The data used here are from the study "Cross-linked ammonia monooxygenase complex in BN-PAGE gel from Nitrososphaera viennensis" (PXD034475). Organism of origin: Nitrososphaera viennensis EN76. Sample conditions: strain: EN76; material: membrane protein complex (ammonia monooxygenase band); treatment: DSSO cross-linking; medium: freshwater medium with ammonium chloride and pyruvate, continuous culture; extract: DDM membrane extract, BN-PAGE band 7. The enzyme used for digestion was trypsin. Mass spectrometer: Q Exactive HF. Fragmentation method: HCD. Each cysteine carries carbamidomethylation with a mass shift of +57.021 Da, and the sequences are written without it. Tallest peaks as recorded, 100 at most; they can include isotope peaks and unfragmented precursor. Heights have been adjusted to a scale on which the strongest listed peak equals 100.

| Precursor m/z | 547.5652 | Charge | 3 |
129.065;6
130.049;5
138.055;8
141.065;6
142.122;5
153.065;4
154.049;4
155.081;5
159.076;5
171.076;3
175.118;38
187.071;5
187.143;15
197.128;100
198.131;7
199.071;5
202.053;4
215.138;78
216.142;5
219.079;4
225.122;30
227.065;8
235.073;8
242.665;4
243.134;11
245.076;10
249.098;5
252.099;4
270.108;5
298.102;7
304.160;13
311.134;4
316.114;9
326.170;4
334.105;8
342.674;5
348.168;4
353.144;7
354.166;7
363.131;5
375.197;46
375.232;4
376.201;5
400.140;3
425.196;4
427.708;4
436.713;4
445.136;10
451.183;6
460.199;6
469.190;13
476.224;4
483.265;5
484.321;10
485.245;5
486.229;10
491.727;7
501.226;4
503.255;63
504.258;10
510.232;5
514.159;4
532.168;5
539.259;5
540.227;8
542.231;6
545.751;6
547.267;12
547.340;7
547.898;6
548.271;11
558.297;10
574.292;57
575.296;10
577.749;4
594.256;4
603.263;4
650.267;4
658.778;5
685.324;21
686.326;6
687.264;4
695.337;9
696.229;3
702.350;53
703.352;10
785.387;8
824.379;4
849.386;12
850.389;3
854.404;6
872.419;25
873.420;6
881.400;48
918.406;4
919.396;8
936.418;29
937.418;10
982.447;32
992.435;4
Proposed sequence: ELEDAM(+15.99)SM(+15.99)QAQAER
Estimated confidence: very strong, 99%
Modified residues: oxidation on M6 and oxidation on M8 | Mass error: -4.9 ppm | Matched intensity: 61% | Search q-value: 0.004 | Precursor neutral mass: 1639.674 Da
Ion assignments:
internal DA-CO: 159.076
y1: 175.118
internal DA: 187.071
a2: 215.138
a2 iso1: 216.142
internal AM(+15.99): 219.079
b2-H2O: 225.122
internal ED-H2O: 227.065
internal M(+15.99)S: 235.073
b2: 243.134
internal ED: 245.076
internal EDA-H2O: 298.102
y2: 304.160
internal EDA: 316.114
internal DAM(+15.99): 334.105
y6-H2O²⁺: 342.674
b3-H2O: 354.166
internal SM(+15.99)Q: 363.131
y3: 375.197
y3 iso1: 376.201
y7²⁺: 425.196
y8-NH3²⁺: 460.199
b4-H2O: 469.190
y4-H2O: 485.245
y4-NH3: 486.229
y4: 503.255
y4 iso1: 504.258
y9-CH4SO²⁺: 510.232
b5-H2O: 540.227
y9²⁺: 542.231
y10-CH4SO²⁺: 545.751
y5: 574.292
y5 iso1: 575.296
y10²⁺: 577.749
y6-NH3: 685.324
y6-NH3 iso1: 686.326
b6-H2O: 687.264
y6: 702.350
y6 iso1: 703.352
y7-CH4SO: 785.387
y7: 849.386
y7 iso1: 850.389
y8-CH4SO: 872.419
y8-CH4SO iso1: 873.420
y8-H2O: 918.406
y8-NH3: 919.396
y8: 936.418
y8 iso1: 937.418